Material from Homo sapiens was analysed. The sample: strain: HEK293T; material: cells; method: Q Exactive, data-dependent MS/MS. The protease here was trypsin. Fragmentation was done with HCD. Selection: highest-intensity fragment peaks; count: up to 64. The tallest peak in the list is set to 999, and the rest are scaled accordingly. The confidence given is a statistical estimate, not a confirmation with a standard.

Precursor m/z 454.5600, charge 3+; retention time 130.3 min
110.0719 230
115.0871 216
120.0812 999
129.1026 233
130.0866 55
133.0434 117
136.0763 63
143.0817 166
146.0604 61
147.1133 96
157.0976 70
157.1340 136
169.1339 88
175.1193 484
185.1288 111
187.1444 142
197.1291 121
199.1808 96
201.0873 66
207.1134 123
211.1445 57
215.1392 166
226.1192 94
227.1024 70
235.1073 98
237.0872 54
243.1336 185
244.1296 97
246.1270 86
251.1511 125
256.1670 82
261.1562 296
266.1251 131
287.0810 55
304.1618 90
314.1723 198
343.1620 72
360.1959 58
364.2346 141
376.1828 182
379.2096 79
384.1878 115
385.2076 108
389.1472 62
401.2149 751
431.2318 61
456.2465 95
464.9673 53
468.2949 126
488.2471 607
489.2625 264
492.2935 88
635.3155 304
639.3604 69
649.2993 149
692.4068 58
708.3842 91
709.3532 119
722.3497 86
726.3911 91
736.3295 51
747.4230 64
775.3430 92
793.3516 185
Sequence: AALEALGSC[Carbamidomethyl]LN[Deamidated]NK - very likely, 90%
Molecular formula: C56H96N16O21S
Calculated monoisotopic mass: 1360.6657 Da
Explained intensity: 29%
From protein: Serine hydroxymethyltransferase, mitochondrial (SHMT2, P34897)
Position in protein: 83-95
Species: Homo sapiens
Measured neutral mass: 1360.658 Da
Stretches of unproven order: none
Peak labels:
261.1562  y2
489.2625  y4
129.1026  y1-H2O
115.0871  a2
314.1723  internal ALE
793.3516  y7
376.1828  y3
143.0817  b2
649.2993  y5
133.0434  immonium C(cam)
385.2076  b4
244.1296  y2-NH3
147.1133  y1
456.2465  b5
775.3430  y7-H2O
256.1670  b3
343.1620  internal LN[Deamidated]N
389.1472  internal C[Carbamidomethyl]LN[Deamidated]
130.0866  y1-NH3
736.3295  y6